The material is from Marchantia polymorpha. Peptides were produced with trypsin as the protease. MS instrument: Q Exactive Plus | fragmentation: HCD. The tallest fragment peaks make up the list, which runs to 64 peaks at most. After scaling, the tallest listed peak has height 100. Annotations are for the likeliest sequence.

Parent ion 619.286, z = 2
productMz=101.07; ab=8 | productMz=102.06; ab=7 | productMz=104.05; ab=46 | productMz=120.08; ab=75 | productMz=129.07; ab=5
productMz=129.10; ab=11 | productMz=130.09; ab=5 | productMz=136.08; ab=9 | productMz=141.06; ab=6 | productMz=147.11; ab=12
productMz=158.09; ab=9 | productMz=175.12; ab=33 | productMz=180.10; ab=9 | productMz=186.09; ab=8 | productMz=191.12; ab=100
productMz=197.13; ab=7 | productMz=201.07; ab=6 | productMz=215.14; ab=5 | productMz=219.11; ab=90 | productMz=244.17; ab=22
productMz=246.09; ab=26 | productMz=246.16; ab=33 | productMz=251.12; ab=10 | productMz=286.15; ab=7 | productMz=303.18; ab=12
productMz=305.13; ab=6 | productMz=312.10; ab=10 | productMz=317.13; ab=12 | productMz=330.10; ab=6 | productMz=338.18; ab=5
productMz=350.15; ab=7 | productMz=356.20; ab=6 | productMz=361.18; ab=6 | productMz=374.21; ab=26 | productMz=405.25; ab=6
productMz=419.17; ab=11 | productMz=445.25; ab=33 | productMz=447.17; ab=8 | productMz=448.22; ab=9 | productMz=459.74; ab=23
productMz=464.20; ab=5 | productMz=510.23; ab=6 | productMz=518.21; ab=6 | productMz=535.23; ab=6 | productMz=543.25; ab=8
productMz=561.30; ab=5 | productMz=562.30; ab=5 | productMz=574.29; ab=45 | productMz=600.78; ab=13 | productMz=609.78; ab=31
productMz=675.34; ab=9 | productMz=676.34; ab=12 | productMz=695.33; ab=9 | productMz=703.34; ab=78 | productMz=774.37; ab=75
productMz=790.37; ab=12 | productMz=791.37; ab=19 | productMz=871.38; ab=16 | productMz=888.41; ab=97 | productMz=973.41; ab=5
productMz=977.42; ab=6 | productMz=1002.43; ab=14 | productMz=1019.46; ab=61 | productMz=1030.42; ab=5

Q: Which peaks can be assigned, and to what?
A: 175.12 = y1, 303.18 = y2, 374.21 = y3, 445.25 = y4, 574.29 = y5, 703.34 = y6, 774.37 = y7, 888.41 = y8, 1019.46 = y9, 510.23 = y9^2, 219.11 = b2, 350.15 = b3, 464.20 = b4, 535.23 = b5, 158.09 = y1-17, 286.15 = y2-17, 871.38 = y8-17, 1002.43 = y9-17, 447.17 = b4-17, 518.21 = b5-17, 191.12 = a2, 186.09 = NA internal, 246.09 = MN internal, 317.13 = MNA internal, 101.07 = Imm-Q, 102.06 = Imm-E, 104.05 = Imm-M, 120.08 = Imm-F

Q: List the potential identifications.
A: AFMNAEEAAQR, near certain, 99%

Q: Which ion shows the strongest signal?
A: The peak at m/z 191.12 is the ion a2, which here means the first 2 residues (AF), charge 1+, minus CO.

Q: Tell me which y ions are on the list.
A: y1, y2, y3, y4, y5, y6, y7, y8 and y9.